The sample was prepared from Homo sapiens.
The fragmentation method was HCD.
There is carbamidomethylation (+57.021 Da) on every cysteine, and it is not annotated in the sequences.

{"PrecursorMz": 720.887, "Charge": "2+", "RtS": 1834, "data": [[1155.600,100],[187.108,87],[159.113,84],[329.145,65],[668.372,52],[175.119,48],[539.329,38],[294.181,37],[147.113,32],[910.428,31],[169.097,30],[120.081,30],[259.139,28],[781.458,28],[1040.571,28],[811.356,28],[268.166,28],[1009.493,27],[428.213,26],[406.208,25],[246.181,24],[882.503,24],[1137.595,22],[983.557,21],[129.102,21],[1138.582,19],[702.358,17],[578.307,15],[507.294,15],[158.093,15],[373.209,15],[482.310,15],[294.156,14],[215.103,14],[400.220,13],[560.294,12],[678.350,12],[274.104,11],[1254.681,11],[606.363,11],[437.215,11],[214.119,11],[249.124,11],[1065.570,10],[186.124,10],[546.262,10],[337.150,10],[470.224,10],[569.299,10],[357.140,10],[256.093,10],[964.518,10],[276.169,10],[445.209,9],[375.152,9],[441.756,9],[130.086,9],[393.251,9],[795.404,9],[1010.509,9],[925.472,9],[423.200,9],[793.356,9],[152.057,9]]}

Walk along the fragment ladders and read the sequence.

Precursor m/z 720.887 at 2+ works out to 1439.759 Da neutral mass.

The y series is read from the C-terminus and starts from water plus a proton (19.018):
y1 147.113: +128.095 = K
y2 246.181: +99.068 = V
y4 482.310: +236.129 = possibly H + V (order not shown)
y5 539.329: +57.019 = G
y6 668.372: +129.043 = E
y7 781.458: +113.086 = L/I
y8 882.503: +101.045 = T
y9 983.557: +101.054 = T
y10 1040.571: +57.014 = G
y11 1155.600: +115.029 = a mass that would fit D
y12 1254.681: +99.081 = V
What remains between the final y ion and the whole peptide (MH+)? 186.09 = possibly W, or S + V (order not shown)

Partial sequence: <gap 186.09>V<gap 115.029>GTTLEG<gap 236.129>VK. L is written for L/I.

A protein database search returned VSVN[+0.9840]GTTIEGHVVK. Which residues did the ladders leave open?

VS accounts for the 186.09 gap (calc. 186.100).
N[+0.9840] accounts for the 115.029 gap (calc. 115.027).
HV accounts for the 236.129 gap (calc. 236.127).
Peptide mass: 1439.762 Da (calculated).

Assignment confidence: confident
Annotated peaks: {"y(1)-H2O": 129.10, "y(1)-NH3": 130.09, "y(1)": 147.11, "a(2)": 159.11, "b(2)-H2O": 169.10, "b(2)": 187.11, "internal VN[+0.9840]": 215.10, "y(2)": 246.18, "internal N[+0.9840]GT-H2O": 256.09, "b(3)-H2O": 268.17, "internal N[+0.9840]GT": 274.10, "internal GHV": 294.16, "internal GTTI": 373.21, "internal N[+0.9840]GTT": 375.15, "internal EGHV": 423.20, "internal IEGH": 437.22, "y(8)^2": 441.76, "y(4)": 482.31, "y(5)": 539.33, "y(11)-H2O^2": 569.30, "y(11)^2": 578.31, "y(6)": 668.37, "y(7)": 781.46, "y(8)": 882.50, "y(9)": 983.56, "y(10)": 1040.57, "y(11)-H2O": 1137.60, "y(11)-NH3": 1138.58, "y(11)": 1155.60, "y(12)": 1254.68}